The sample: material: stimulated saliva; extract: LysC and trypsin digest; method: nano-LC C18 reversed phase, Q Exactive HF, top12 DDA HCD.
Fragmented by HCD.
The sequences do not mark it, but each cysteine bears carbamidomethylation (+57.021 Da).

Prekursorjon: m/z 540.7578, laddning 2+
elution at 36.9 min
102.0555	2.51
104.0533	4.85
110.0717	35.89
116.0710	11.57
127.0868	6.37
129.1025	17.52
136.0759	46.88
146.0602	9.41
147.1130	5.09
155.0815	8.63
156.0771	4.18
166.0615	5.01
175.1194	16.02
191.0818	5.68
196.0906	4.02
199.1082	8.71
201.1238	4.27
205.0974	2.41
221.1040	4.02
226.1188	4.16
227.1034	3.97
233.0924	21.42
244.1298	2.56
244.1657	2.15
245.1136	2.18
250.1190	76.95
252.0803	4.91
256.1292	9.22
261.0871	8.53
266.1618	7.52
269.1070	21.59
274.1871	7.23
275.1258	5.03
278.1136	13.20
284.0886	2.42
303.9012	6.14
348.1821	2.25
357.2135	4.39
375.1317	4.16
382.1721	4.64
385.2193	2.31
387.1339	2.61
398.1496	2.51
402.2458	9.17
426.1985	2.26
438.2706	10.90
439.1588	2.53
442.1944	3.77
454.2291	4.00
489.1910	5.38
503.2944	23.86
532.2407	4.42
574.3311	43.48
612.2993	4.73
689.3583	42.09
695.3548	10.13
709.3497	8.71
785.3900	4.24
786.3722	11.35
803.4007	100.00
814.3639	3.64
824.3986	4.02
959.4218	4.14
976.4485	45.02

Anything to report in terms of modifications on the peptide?
No, none.

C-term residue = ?
That is arginine (R).

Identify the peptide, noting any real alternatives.
NYNDATQVR
Probability correct: 99%
Could also be: nothing close

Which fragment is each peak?
| m/z | ion |
|---|---|
| 136.0759 | Imm-Y |
| 175.1194 | y_1+ |
| 250.1190 | a_2+ |
| 261.0871 | b_2-NH3+ |
| 274.1871 | y_2+ |
| 278.1136 | b_2+ |
| 375.1317 | b_3-NH3+ |
| 385.2193 | y_3-NH3+ |
| 402.2458 | y_3+ |
| 503.2944 | y_4+ |
| 532.2407 | parent-NH3++ |
| 574.3311 | y_5+ |
| 689.3583 | y_6+ |
| 785.3900 | y_7-H2O+ |
| 786.3722 | y_7-NH3+ |
| 803.4007 | y_7+ |

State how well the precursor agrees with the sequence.
Theory gives m/z 540.7571; the error is then +1.4 ppm.

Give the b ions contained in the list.
b2.

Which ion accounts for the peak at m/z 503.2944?
That's y_4+ at m/z 503.2944, in other words the last 4 residues (TQVR), charge 1+.